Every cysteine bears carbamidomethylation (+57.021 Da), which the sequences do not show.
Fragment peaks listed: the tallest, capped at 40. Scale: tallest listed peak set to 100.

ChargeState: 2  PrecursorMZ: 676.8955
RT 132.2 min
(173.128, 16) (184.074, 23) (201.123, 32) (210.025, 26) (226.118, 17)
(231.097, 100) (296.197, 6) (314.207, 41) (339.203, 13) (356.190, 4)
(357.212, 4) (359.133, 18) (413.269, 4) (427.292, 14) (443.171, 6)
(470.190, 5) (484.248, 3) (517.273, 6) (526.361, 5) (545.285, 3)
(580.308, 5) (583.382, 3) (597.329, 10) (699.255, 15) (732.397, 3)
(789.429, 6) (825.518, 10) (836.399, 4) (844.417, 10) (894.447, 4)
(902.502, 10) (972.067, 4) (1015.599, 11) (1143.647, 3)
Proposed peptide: SLILVGLAQNLPD
Confidence: very high
Modified residues: none; Monoisotopic mass: 1351.7711 Da; Matched intensity: 50%; Peptide ends: one end was not made by the enzyme
Assigned peaks:
a(2)	173.128
b(2)	201.123
y(2)	231.097
b(3)-H2O	296.197
b(3)	314.207
internal QNL	356.190
b(4)	427.292
b(5)	526.361
b(6)	583.382

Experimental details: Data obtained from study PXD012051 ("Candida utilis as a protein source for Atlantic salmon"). The biological source of the sample is Salmo salar. Digestion was done with trypsin. Spectrometer: Q Exactive.